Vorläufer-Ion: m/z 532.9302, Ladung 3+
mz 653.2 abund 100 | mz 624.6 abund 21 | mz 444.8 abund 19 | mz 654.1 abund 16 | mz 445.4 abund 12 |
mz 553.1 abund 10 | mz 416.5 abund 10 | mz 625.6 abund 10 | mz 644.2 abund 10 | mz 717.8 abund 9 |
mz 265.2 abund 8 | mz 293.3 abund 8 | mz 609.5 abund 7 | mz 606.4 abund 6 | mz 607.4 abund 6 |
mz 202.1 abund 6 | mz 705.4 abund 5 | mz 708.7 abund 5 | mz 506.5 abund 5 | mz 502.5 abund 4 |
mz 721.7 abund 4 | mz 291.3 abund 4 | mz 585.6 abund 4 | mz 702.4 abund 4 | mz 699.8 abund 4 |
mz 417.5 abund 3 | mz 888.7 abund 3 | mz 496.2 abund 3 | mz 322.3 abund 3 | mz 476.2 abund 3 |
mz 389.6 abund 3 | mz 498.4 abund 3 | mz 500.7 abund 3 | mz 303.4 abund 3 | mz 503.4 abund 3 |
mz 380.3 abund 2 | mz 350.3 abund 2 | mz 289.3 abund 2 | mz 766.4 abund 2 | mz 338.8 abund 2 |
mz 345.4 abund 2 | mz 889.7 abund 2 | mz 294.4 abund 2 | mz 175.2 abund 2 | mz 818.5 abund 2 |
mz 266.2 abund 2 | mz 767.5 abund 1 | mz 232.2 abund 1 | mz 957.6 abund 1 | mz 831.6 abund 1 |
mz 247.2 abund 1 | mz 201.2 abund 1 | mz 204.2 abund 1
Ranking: {"YESLTDPSKLD(cam)SGK": 0.35, "YESLTDPSK(cam)LDSGK": 0.20, "YESLTD(cam)PSKLDSGK": 0.15}
These differ only in where the modification sits.
Matched peaks, assuming the first: a2 265.2, y3 291.3, b2 293.3, b3 380.3, y8++ 444.8, y10++ 553.1, y11++ 609.5, y12++ 653.2, y13++ 717.8

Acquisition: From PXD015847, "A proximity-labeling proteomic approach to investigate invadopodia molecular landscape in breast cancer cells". Material from Homo sapiens was analysed. The sample: strain: MDA-MB-231; material: cells; extract: avidin pulldown of biotinylated proteins. Digestion protease: trypsin. The mass spectrometer used for acquisition was LTQ Orbitrap Velos. Fragments were measured at unit resolution, so match them within 0.5 m/z.